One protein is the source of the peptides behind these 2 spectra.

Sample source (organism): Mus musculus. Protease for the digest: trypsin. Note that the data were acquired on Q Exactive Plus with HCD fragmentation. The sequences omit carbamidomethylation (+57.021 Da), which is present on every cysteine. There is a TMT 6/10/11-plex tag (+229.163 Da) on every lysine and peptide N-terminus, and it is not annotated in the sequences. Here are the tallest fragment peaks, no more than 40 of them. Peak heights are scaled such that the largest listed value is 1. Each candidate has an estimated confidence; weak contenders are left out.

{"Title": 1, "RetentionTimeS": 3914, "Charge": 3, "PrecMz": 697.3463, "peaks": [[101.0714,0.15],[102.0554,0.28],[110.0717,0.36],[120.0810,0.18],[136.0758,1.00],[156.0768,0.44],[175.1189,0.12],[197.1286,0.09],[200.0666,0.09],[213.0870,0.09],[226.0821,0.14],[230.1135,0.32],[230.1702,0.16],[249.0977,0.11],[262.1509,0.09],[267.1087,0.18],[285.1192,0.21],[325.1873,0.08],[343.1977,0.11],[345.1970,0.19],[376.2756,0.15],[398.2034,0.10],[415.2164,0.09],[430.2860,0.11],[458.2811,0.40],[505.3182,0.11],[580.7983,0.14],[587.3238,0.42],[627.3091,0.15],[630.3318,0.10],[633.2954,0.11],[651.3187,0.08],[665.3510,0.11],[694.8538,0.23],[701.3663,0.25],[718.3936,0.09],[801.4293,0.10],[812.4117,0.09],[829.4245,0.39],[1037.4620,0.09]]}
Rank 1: DIENQYETQITQIEH
Estimated confidence: 99%
What each peak is:
imm(Q): 101.0714
imm(E): 102.0554
imm(H): 110.0717
imm(Y): 136.0758
y1: 156.0768
internal-TQ: 230.1135
intact tag: 230.1702
y2-H2O: 267.1087
y2: 285.1192
internal-TQI-H2O: 325.1873
internal-TQI: 343.1977
b1: 345.1970
y3: 398.2034
a2: 430.2860
b2: 458.2811
b3: 587.3238
y5: 627.3091
b4: 701.3663
a5: 801.4293
b5: 829.4245

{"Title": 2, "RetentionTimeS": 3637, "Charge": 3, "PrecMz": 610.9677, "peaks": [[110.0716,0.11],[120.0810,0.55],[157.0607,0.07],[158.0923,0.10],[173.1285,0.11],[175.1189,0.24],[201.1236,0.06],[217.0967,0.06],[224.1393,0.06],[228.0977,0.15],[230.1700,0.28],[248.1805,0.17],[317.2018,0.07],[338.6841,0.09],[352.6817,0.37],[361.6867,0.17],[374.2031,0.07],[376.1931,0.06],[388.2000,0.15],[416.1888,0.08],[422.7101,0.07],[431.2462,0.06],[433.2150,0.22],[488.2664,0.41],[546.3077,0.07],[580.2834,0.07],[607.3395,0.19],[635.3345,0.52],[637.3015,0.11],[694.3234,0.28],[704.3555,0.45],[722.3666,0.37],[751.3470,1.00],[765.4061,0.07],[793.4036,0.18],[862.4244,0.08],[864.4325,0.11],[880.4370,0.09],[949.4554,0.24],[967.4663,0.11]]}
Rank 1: SGGGFSASSLGGGFGGGSR
Estimated confidence: 99%
What each peak is:
imm(F): 120.0810
y1-NH3: 158.0923
internal-SL-CO: 173.1285
y1: 175.1189
internal-SL: 201.1236
intact tag: 230.1700
b1: 317.2018
y4: 376.1931
y5-NH3: 416.1888
b3: 431.2462
y5: 433.2150
b4: 488.2664
y6: 580.2834
a5: 607.3395
b5: 635.3345
y7: 637.3015
y8: 694.3234
b6-H2O: 704.3555
b6: 722.3666
y9: 751.3470
a7: 765.4061
b7: 793.4036
b8-H2O: 862.4244
y10: 864.4325
b8: 880.4370
b9-H2O: 949.4554
b9: 967.4663

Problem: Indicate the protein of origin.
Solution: Keratin, type I cytoskeletal 9 (KRT9, P35527, Homo sapiens).

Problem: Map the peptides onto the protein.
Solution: SGGGFSASSLGGGFGGGSR (77-95), DIENQYETQITQIEH (340-354).

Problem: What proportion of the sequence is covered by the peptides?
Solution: They account for 34 of the protein's 623 residues (5%).